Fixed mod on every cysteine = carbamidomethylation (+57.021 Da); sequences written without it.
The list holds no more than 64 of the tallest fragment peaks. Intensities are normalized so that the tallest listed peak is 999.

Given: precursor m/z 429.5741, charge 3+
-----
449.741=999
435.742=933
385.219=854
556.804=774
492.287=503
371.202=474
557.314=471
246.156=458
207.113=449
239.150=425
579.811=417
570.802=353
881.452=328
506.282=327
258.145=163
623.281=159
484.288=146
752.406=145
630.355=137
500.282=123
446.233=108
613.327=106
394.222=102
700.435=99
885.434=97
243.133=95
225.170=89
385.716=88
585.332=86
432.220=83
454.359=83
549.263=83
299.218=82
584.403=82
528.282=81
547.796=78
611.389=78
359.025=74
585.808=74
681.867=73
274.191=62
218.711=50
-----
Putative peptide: VRDLERELEK [0.99]
Modified residues: none
Formula: C54H95N17O19
Calculated monoisotopic mass: 1285.6990 Da
Precursor error: +1.1 ppm
Matched intensity: 44%
Backbone bonds with an ion: 7 of 9
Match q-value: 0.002
Protein: Paraflagellar rod component par4 (LMXM_05_0040, E9AKA8)
Taxon: Leishmania mexicana
Neutral mass: 1285.700 Da
Residues whose order the peaks leave open: V1-D3
Annotation:
| m/z | ion |
|---|---|
| 449.741 | b7(2+) |
| 385.219 | b6(2+) |
| 371.202 | b3 |
| 239.150 | b2-17 |
| 570.802 | b9(2+) |
| 881.452 | b7-17 |
| 506.282 | b8(2+) |
| 258.145 | y2-18 |
| 484.288 | b4 |
| 752.406 | b6-17 |
| 613.327 | b5 |
| 243.133 | internal-LE |
| 585.332 | a5 |
| 585.808 | y9-17(2+) |

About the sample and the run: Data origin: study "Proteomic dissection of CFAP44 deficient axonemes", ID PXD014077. The specimen is from Leishmania mexicana MHOM/GT/2001/U1103. Experimental condition: strain: MHOM/GT/2001/U1103 Cas9 T7; material: flagellar skeletons (axonemes) of promastigotes; genotype: parental (Cas9 T7); extract: detergent- and salt-insoluble flagellar skeleton fraction. Cleaved with trypsin. Mass spectrometer: Q Exactive. Fragmentation method: HCD.